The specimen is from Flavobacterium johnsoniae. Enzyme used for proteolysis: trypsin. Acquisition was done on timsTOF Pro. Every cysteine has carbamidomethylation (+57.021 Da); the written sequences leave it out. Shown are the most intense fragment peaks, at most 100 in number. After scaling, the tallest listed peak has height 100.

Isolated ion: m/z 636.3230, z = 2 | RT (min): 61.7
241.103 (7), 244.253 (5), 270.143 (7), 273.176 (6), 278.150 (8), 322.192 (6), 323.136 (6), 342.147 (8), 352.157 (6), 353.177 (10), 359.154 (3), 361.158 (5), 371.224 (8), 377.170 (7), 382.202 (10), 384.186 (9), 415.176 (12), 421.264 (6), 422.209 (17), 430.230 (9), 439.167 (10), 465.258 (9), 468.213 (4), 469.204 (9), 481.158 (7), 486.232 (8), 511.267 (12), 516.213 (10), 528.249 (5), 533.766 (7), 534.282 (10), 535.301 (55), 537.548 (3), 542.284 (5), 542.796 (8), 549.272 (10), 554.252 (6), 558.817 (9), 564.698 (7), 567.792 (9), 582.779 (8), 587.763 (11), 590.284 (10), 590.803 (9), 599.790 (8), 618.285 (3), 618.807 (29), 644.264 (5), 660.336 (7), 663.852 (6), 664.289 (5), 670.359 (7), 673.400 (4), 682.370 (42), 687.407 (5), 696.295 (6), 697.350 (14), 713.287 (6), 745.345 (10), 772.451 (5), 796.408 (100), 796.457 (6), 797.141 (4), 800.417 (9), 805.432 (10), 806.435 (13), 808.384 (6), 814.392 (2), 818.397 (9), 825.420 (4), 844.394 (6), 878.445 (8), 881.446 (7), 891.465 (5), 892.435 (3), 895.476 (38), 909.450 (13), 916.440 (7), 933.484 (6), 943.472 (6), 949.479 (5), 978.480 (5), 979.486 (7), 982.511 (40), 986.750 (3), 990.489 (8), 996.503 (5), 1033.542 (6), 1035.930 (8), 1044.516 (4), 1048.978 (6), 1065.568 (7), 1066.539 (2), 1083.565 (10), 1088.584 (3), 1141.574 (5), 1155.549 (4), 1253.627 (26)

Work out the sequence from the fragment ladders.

From precursor m/z 636.3230 and charge 2+, the neutral mass comes to 1270.631 Da.

y series, reading in from the C-terminus, initial value water plus a proton (19.018):
y2 322.192: +303.174 = a mass that would fit F + R
y3 421.264: +99.072 = V
y4 535.301: +114.037 = N
y5 682.370: +147.069 = F
y6 796.408: +114.038 = N
y7 895.476: +99.068 = V
y8 982.511: +87.035 = S
y9 1083.565: +101.054 = T
Gap between the last y ion and the whole peptide (MH+): 188.07 = a mass that would fit G + M, or S + T

b ladder, starting at 1.007 for a proton, read from the N-terminus:
b ion 377.170: +376.163 = an unassigned stretch
b ion 590.284: +213.114 = a mass that would fit G + R, or N + V

From these steps alone: [188.07]TSVNFNV[303.174].

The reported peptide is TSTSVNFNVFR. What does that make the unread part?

TS weighs 188.080, for the gap of 188.07.
FR weighs 303.170, for the gap of 303.174.
Calculated mass 1270.631 Da; observed 1270.631 Da.

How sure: 99%
Labelled peaks:
  322.19 y2
  359.15 b4-H2O
  377.17 b4
  421.26 y3
  533.77 y9-NH3++
  535.30 y4
  542.28 y9++
  590.28 b6
  682.37 y5
  796.41 y6
  878.45 y7-NH3
  895.48 y7
  982.51 y8
  1065.57 y9-H2O
  1066.54 y9-NH3
  1083.57 y9